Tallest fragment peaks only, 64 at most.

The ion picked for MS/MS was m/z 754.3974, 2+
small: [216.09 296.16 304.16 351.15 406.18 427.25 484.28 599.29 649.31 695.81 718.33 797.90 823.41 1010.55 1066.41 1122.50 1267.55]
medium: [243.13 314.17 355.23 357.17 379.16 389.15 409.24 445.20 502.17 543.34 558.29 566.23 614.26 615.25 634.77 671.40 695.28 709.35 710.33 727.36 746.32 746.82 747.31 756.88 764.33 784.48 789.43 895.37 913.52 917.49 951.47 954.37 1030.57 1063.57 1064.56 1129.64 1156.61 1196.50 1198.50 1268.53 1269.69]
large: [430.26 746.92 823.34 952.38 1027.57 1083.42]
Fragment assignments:
789.43 y7
917.49 y8
1030.57 y9
1129.64 y10
216.09 b2
379.16 b3
Peptide: TNYVLQTEELVAK
Estimated probability: 0.80
Close rivals: something unlisted (confidence 0.20)
Neutral mass: 1506.780 Da

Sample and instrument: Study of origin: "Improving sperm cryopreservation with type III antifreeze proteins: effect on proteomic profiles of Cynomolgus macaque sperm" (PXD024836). Experimental condition: organism: Macaca fascicularis; material: sperm. Proteins were proteolysed with trypsin. Spectrometer: timsTOF Pro.